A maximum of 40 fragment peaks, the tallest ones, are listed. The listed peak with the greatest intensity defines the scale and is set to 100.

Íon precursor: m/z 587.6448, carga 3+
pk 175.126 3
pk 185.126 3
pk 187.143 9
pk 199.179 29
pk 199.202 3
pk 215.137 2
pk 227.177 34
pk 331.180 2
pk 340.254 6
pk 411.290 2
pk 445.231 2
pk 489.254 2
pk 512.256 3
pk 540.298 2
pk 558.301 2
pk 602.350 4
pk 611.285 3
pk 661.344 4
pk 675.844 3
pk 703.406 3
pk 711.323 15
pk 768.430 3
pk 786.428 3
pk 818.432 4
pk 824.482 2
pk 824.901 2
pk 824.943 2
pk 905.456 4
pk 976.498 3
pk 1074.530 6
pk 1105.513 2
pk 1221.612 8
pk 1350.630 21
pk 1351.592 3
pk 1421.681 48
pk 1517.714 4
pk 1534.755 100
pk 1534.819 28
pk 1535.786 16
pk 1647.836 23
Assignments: 661.344 = y5, 445.231 = y7^2+ +LD, 1074.530 = y9 +NA, 1221.612 = y10 +F, 1350.630 = y11 +E, 1421.681 = y12 +A, 1534.755 = y13 +L, 512.256 = y13^3+, 1647.836 = y14 +L, 227.177 = b2 +IL, 340.254 = b3 +L, 411.290 = b4 +A, 1517.714 = y13-NH3, 199.179 = a2
Top hit: ILLAEFNALDTNRDR (99%)
Modified residues: none; Intensity explained: 69%; Backbone bonds with an ion: 8 of 14; Precursor neutral mass: 1759.913 Da; Stretches of unproven order: N7-A8, L9-D10, T11-R15

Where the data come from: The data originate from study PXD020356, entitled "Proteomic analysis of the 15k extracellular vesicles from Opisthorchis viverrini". The sample was prepared from Opisthorchis viverrini. Recorded for this sample: material: extracellular vesicles pelleting at 15,000 g (microvesicles); extract: EV cargo (luminal) proteins. Digestion enzyme: trypsin. Acquisition instrument: TripleTOF 6600.